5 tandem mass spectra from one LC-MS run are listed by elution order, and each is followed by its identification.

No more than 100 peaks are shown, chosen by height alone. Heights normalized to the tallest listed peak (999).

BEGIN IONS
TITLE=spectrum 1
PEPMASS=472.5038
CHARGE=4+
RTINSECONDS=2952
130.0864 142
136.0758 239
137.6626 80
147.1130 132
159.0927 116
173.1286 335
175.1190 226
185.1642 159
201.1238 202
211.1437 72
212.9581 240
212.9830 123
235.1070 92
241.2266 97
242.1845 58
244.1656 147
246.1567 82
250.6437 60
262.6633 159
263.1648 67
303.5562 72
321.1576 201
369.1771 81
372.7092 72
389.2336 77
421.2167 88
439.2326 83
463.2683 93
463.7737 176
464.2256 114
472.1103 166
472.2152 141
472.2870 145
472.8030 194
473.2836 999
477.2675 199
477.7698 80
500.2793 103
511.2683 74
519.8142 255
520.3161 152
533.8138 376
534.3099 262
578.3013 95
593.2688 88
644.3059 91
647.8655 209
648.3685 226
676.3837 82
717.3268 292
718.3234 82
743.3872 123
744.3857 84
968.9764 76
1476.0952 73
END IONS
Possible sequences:
  GREFRPPLILDEAM[Oxidation]AR, probability 90%
Elemental formula: C82H135N25O24S
Error: +1.5 ppm
Bonds covered: 7 of 15
Peak assignments: 533.8138 -> b9++, 175.1190 -> y1, 648.3685 -> b11++ M+1, 647.8655 -> b11++, 477.2675 -> b8++, 743.3872 -> b6, 464.2256 -> y4, 593.2688 -> y5, 744.3857 -> b6 M+1, 246.1567 -> y2, 477.7698 -> b8++ M+1

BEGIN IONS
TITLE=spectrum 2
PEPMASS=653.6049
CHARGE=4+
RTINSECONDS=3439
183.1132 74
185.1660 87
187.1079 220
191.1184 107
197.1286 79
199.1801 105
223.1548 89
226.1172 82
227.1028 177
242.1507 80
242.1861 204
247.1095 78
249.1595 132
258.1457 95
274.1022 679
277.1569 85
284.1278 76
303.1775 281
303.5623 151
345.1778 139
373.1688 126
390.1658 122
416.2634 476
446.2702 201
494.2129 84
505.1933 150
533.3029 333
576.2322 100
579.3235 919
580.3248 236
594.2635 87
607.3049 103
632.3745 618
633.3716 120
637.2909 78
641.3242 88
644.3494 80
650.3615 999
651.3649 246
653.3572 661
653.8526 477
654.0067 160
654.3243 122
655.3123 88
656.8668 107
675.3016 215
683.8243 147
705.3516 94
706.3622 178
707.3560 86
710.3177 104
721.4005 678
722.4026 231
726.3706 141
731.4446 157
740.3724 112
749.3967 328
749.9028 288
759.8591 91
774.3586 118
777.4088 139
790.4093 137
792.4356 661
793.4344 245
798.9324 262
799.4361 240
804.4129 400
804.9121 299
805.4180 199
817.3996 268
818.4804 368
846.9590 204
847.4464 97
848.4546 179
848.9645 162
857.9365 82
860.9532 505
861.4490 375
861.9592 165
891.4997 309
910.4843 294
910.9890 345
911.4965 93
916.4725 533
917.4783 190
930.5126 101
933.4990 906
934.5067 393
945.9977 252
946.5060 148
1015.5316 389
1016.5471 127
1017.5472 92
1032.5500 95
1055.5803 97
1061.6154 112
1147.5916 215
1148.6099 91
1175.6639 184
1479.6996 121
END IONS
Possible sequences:
  LKPEYDAVVVGAGHNGLVAAAYLQR, probability 99%
Elemental formula: C118H187N33O34
Error: -0.5 ppm
Bonds covered: 16 of 24
Peak assignments: 650.3615 -> y5, 579.3235 -> y4, 721.4005 -> y6, 792.4356 -> y7, 916.4725 -> b8, 860.9532 -> b17++, 416.2634 -> y3, 804.4129 -> b16++, 1015.5316 -> b9, 861.4490 -> b17++ M+1, 910.9890 -> b18++ M+1, 749.3967 -> y15++, 891.4997 -> y8, 804.9121 -> b16++ M+1, 910.4843 -> b18++, 749.9028 -> y15++ M+1, 303.1775 -> y2, 817.3996 -> b7, 798.9324 -> y16++, 945.9977 -> b19++, 651.3649 -> y5 M+1, 793.4344 -> y7 M+1, 799.4361 -> y16++ M+1, 580.3248 -> y4 M+1, 722.4026 -> y6 M+1, 675.3016 -> int PEYDAV, 242.1861 -> b2, 805.4180 -> b16++ M+2, 917.4783 -> b8 M+1, 1175.6639 -> y11, 848.4546 -> y17++, 227.1028 -> int PE, 505.1933 -> int PEYD, 946.5060 -> b19++ M+1, 790.4093 -> y16-NH3++, 249.1595 -> int YL-CO, 390.1658 -> int PEY, 1061.6154 -> y10, 656.8668 -> y12++, 576.2322 -> int PEYDA, 911.4965 -> b18++ M+2, 277.1569 -> int YL, 242.1507 -> int LQ
Apparently also in the isolation window: SADVDSVVSGTLR [z=2] - 274.1022 -> b3, 373.1688 -> b4, 446.2702 -> y4, 533.3029 -> y5, 632.3745 -> y6, 731.4446 -> y7, 933.4990 -> y9, 1147.5916 -> y11

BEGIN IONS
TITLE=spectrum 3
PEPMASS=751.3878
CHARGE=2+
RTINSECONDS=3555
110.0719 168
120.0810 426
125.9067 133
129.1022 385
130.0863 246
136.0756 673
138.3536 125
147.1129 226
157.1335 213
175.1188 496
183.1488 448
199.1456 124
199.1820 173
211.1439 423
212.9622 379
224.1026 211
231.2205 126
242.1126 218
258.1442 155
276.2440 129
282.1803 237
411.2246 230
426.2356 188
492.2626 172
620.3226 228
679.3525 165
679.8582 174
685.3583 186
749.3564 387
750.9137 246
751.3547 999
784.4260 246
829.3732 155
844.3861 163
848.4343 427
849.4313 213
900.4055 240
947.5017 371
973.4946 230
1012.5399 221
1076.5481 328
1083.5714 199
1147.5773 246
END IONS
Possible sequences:
  GSPLAEVVEQGIM[Oxidation]R, probability 99%
Elemental formula: C63H108N18O22S
Error: +0.3 ppm
Bonds covered: 10 of 13
Peak assignments: 175.1188 -> y1, 848.4343 -> y7, 749.3564 -> y6, 947.5017 -> y8, 1076.5481 -> y9, 1147.5773 -> y10, 282.1803 -> int PLA, 411.2246 -> int PLAE, 620.3226 -> y5, 1012.5399 -> y9-CH4SO, 242.1126 -> b3, 849.4313 -> y7 M+1, 224.1026 -> b3-H2O, 426.2356 -> b5, 679.8582 -> y12++ M+1, 492.2626 -> y4, 679.3525 -> y12++

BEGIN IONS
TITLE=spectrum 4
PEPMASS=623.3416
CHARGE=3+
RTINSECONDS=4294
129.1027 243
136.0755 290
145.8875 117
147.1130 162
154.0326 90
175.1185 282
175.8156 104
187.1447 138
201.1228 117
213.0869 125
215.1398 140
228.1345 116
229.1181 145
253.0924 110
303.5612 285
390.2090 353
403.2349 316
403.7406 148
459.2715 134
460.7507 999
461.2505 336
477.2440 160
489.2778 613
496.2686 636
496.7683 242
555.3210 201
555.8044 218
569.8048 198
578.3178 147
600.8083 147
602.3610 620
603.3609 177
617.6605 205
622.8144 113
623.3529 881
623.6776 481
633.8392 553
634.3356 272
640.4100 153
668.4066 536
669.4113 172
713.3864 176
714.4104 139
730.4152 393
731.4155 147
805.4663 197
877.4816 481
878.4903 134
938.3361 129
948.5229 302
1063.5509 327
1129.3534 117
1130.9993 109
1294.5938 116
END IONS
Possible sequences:
  DRLGLIHDAFQLVSAGR, probability 99%
Elemental formula: C82H134N26O24
Error: -1.8 ppm
Bonds covered: 10 of 16
Peak assignments: 460.7507 -> b8++, 496.2686 -> b9++, 602.3610 -> y6, 489.2778 -> y5, 668.4066 -> b6, 877.4816 -> y8, 730.4152 -> y7, 390.2090 -> y4, 461.2505 -> b8++ M+1, 1063.5509 -> y10, 403.2349 -> b7++, 948.5229 -> y9, 175.1185 -> y1, 496.7683 -> b9++ M+1, 617.6605 -> prec-NH3+++, 555.3210 -> b5, 569.8048 -> b10++, 805.4663 -> b7, 603.3609 -> y6 M+1, 713.3864 -> y7-NH3, 669.4113 -> b6 M+1, 640.4100 -> a6, 403.7406 -> b7++ M+1, 731.4155 -> y7 M+1, 600.8083 -> y11++, 878.4903 -> y8 M+1, 253.0924 -> int HD

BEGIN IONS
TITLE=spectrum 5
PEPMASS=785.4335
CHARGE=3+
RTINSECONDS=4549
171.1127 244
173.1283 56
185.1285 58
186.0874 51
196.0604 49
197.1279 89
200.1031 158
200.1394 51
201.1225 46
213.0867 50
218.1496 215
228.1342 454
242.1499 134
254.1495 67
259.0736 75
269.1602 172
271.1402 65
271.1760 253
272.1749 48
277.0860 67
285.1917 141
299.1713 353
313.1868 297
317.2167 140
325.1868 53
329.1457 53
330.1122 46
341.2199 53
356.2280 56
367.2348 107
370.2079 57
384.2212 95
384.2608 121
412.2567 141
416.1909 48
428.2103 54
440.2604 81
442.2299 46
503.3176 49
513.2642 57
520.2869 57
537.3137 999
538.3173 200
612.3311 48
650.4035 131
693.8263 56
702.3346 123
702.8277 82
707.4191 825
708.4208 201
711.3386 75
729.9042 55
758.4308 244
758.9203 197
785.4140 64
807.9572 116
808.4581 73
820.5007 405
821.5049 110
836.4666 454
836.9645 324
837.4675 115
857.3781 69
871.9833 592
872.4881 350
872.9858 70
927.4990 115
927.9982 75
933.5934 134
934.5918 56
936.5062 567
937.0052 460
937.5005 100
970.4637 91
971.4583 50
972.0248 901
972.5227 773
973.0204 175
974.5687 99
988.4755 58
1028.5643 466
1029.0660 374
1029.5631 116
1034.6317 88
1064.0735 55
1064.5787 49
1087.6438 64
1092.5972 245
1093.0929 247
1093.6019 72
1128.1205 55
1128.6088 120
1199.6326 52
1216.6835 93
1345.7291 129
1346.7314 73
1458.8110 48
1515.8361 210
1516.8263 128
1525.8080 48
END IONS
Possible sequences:
  VAGALAEAGVGLEEITDRVSVVAK, probability 99%
Elemental formula: C102H176N28O35
Error: -2.8 ppm
Bonds covered: 18 of 23
Peak assignments: 972.0248 -> y19++, 972.5227 -> y19++ M+1, 871.9833 -> y17++, 936.5062 -> y18++, 1028.5643 -> y20++, 937.0052 -> y18++ M+1, 228.1342 -> b3, 836.4666 -> y16++, 1029.0660 -> y20++ M+1, 299.1713 -> b4, 872.4881 -> y17++ M+1, 836.9645 -> y16++ M+1, 313.1868 -> int AGAL, 271.1760 -> a4, 1093.0929 -> y22++ M+1, 1092.5972 -> y22++, 758.4308 -> y14++, 171.1127 -> b2, 218.1496 -> y2, 1515.8361 -> y14, 973.0204 -> y19++ M+2, 200.1031 -> int AGA, 412.2567 -> b5, 317.2167 -> y3, 242.1499 -> int GAL, 1345.7291 -> y12, 1516.8263 -> y14 M+1, 384.2608 -> a5, 807.9572 -> y15++, 1029.5631 -> y20++ M+2, 927.4990 -> y18-H2O++, 837.4675 -> y16++ M+2, 937.5005 -> y18++ M+2, 974.5687 -> y9, 1216.6835 -> y11, 927.9982 -> y18-H2O++ M+1, 808.4581 -> y15++ M+1, 1346.7314 -> y12 M+1, 1093.6019 -> y22++ M+2, 872.9858 -> y17++ M+2, 1087.6438 -> y10, 185.1285 -> int AL, 729.9042 -> y13++, 1064.0735 -> y21++, 1128.1205 -> y23++, 329.1457 -> int AEAG, 200.1394 -> a3, 503.3176 -> y5, 1064.5787 -> y21++ M+1, 612.3311 -> b7, 1458.8110 -> y13, 201.1225 -> y2-NH3

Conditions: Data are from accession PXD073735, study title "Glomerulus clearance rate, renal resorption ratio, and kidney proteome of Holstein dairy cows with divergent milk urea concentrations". Species of origin: Bos taurus. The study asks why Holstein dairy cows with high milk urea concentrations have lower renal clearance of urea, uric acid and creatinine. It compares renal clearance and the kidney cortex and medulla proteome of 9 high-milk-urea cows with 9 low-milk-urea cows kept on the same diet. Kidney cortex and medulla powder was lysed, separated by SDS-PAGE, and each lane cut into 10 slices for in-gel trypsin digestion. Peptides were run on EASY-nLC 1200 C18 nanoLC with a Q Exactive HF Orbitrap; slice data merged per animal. Cleavage enzyme: trypsin. Source instrument: Q Exactive HF.